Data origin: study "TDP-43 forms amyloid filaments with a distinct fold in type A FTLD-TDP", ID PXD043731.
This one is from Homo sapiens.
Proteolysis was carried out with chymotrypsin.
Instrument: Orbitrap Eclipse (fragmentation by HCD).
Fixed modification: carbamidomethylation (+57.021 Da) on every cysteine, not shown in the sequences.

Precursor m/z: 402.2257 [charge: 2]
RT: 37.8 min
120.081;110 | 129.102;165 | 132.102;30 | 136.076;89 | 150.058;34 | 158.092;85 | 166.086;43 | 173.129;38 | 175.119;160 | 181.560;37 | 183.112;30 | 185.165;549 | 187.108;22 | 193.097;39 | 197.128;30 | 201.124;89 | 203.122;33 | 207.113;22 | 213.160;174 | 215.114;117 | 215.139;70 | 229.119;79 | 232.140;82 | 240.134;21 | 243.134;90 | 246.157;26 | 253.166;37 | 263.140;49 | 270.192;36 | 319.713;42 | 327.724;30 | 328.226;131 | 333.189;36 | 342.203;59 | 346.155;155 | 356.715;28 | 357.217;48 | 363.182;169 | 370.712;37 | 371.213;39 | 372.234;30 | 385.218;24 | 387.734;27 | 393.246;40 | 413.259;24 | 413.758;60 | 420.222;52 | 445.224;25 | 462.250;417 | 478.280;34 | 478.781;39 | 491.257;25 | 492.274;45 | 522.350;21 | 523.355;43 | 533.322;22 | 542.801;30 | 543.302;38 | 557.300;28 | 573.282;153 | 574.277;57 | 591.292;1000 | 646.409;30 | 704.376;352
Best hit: VLEVMGR
Reliability: 0.99
Elemental formula: C34H62N10O10S; Calculated monoisotopic mass: 802.4371 Da; Precursor error: -0.3 ppm; Intensity explained: 66%; Bond coverage: 6 of 6; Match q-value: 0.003; Neutral mass: 802.437 Da; Specificity: one end was not made by the enzyme; Order taken from the database: none
Peak assignments: 158.092 -> y1-NH3, 175.119 -> y1, 185.165 -> a2, 201.124 -> int. EV-CO, 213.160 -> b2, 215.114 -> y2-NH3, 215.139 -> int. LE-CO, 229.119 -> int. EV, 232.140 -> y2, 243.134 -> int. LE, 342.203 -> b3, 346.155 -> y3-NH3, 363.182 -> y3, 445.224 -> y4-NH3, 462.250 -> y4, 573.282 -> y5-H2O, 591.292 -> y5, 704.376 -> y6